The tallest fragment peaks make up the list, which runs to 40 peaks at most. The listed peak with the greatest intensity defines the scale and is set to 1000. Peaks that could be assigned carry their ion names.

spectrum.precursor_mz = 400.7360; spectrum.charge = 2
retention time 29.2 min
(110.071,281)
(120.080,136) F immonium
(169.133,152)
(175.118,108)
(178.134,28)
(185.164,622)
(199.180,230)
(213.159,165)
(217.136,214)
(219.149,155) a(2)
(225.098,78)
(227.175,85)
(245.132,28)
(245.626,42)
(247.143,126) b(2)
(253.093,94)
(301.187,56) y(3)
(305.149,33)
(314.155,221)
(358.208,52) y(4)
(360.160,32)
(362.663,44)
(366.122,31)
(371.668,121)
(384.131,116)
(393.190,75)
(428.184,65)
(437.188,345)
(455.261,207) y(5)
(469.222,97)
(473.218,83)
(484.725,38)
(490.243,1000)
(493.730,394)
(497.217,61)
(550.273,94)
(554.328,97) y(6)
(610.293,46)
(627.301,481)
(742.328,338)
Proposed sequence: FVVPGPGK [probable, 85%]
Mods: none; Elemental formula: C39H61N9O9; Calculated mass: 799.4592 Da; Precursor error: -2.2 ppm; Intensity explained: 12%; Bond coverage: 4 of 7; Source protein: Isocitrate dehydrogenase [NADP] cytoplasmic (IDH1, O75874); Residues: 144-151; Precursor neutral mass: 799.457 Da

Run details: The analysed material came from Homo sapiens. Conditions of this sample: material: colon biopsy tissue; clinical group: severe ulcerative colitis; treatment: none (no infliximab history). Proteolytic enzyme: trypsin. Instrument: Orbitrap Exploris 480 (fragmentation by HCD).